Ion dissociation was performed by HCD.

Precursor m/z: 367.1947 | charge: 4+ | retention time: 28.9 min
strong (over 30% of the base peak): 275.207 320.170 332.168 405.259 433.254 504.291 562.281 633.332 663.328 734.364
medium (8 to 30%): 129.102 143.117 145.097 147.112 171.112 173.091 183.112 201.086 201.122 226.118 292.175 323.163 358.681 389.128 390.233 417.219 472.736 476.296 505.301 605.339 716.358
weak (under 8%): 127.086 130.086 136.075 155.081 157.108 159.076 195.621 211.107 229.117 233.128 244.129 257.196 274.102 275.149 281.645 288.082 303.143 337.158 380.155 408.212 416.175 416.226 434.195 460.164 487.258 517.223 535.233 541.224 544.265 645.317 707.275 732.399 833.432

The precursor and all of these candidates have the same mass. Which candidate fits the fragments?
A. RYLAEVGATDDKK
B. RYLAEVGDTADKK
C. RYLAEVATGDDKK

The answer is C, RYLAEVATGDDKK. Matched b and y ions: 12 for A, 12 for B and 16 for C.

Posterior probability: 0.99
Annotated peaks: y1 (147.112), y2 (275.207), y3 (390.233), y3(2+) (195.621), y5 (562.281), y5(2+) (281.645), y6 (663.328), y6(2+) (332.168), y7 (734.364), y8 (833.432), y8(2+) (417.219), b2 (320.170), b3 (433.254), b4 (504.291), b5 (633.332), b6 (732.399), y1-H2O (129.102), y1-NH3 (130.086), y2-H2O (257.196), y4-H2O(2+) (244.129), y5-H2O (544.265), y6-H2O (645.317), y6-H2O(2+) (323.163), y7-H2O (716.358), y7-H2O(2+) (358.681), y8-H2O(2+) (408.212), y9-H2O(2+) (472.736), b2-NH3 (303.143), b3-NH3 (416.226), a2 (292.175), a3 (405.259), a4 (476.296), a5 (605.339), internal VA-CO (143.117), internal AT-CO (145.097), internal AT-H2O (155.081), internal TG (159.076), internal VA (171.112), internal AT (173.091), internal AE (201.086), internal EV-CO (201.122), internal EV-H2O (211.107), internal EV (229.117), internal TGD (274.102), internal GDD (288.082), internal TGDD (389.128), internal GDDK (416.175), immonium Y (136.075)